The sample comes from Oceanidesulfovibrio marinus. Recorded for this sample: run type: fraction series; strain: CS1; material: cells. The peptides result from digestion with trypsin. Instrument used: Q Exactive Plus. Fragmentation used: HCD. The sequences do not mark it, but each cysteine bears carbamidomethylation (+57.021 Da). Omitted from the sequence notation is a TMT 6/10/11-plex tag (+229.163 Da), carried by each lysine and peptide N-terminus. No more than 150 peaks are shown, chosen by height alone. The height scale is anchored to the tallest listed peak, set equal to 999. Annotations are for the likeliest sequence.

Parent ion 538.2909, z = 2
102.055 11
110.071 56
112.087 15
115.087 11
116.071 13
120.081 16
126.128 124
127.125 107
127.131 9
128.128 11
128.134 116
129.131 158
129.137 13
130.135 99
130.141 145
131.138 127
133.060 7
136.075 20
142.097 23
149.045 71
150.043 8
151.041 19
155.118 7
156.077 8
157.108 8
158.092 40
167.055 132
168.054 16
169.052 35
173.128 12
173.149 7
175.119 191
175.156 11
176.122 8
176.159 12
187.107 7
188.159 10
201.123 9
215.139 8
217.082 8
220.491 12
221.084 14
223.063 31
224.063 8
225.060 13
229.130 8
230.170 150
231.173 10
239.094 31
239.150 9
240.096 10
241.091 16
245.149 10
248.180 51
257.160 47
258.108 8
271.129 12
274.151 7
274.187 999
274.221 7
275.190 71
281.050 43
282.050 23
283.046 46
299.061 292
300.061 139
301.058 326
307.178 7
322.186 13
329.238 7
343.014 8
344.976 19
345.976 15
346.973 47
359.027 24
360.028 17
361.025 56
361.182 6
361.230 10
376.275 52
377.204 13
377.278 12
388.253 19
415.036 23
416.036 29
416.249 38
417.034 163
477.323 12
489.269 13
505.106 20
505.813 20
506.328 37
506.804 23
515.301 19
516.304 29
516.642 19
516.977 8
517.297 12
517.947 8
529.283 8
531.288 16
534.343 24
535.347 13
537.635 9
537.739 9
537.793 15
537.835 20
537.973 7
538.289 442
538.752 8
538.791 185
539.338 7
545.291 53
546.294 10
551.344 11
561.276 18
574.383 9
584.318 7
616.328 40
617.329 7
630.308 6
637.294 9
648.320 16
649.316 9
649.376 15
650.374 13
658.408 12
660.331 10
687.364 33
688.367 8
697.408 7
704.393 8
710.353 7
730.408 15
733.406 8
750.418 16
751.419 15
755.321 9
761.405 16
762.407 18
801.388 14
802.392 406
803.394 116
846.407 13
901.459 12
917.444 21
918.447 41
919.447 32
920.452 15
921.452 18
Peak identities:
  175.119 y1+
  274.187 y2+
  531.288 y5+
  660.331 y6+
  416.249 b1+
  545.291 b2+
  616.328 b3+
  687.364 b4+
  802.392 b5+
  901.459 b6+
  157.108 y1-H2O+
  158.092 y1-NH3+
  257.160 y2-NH3+
  388.253 a1+
  517.297 a2+
  529.283 prec-H2O++
  538.289 prec++
  258.108 internal AAD
  102.055 immonium E
  112.087 immonium R-NH3
  230.170 whole tag
  126.128 tag reporter
  127.125 tag reporter
  127.131 tag reporter
  128.128 tag reporter
  128.134 tag reporter
  129.131 tag reporter
  129.137 tag reporter
  130.135 tag reporter
  130.141 tag reporter
  131.138 tag reporter
  176.122 y1+ iso1
  231.173 whole tag iso1
  275.190 y2+ iso1
  538.791 prec++ iso1
  546.294 b2+ iso1
  617.329 b3+ iso1
  688.367 b4+ iso1
  803.394 b5+ iso1
Possible sequences:
#1 WEAADVR (confident)
Chemical formula: C45[13C]4H75N12[15N]O14
Calculated monoisotopic mass: 1074.5661 Da
Precursor mass error: +1.1 ppm
Share of listed intensity explained: 57%
Bonds covered: 6 of 6
Stretches of unproven order: none